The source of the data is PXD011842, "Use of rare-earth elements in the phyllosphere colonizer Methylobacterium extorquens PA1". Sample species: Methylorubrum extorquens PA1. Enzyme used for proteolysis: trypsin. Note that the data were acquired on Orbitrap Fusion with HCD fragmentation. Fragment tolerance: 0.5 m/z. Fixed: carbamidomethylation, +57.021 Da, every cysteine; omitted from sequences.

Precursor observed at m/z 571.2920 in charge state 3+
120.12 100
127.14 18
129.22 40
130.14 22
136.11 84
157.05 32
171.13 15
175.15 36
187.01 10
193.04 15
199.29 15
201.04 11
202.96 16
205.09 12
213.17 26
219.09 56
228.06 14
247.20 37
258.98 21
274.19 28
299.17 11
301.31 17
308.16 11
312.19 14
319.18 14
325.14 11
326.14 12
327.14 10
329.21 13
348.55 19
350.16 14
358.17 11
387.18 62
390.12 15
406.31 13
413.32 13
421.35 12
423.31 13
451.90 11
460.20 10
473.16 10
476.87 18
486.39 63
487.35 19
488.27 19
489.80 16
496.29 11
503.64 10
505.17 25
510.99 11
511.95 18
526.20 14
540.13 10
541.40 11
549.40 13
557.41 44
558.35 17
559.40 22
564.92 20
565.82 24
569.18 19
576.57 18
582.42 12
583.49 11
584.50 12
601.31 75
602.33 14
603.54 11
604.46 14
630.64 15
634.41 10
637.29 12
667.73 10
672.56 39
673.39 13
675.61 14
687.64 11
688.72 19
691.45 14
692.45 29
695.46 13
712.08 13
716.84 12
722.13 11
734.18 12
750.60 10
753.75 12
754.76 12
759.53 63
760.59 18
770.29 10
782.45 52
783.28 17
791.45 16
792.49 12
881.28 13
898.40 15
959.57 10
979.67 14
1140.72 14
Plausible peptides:
1. VFEEVEGYSDAVLVR (firm, 99%)
Mods: none
Chemical formula: C77H118N18O26
Calculated monoisotopic mass: 1710.8465 Da
Intensity explained: 37%
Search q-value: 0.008
Species: Methylorubrum extorquens
Order taken from the database: V1-F2, V5-Y8
Peak identities:
- imm F, 120.12
- imm Y, 136.11
- y4, 486.39
- y7, 759.53
- y3, 387.18
- a2, 219.09
- y5, 557.41
- y6, 672.56
- b2, 247.20
- y1, 175.15
- y1-H2O, 157.05
- y2, 274.19
- b4, 505.17
- y4 isotope, 487.35
- y7 isotope, 760.59
- y5 isotope, 558.35
- y11^2 or b5, 604.46
- y6 isotope, 673.39
- b3-H2O, 358.17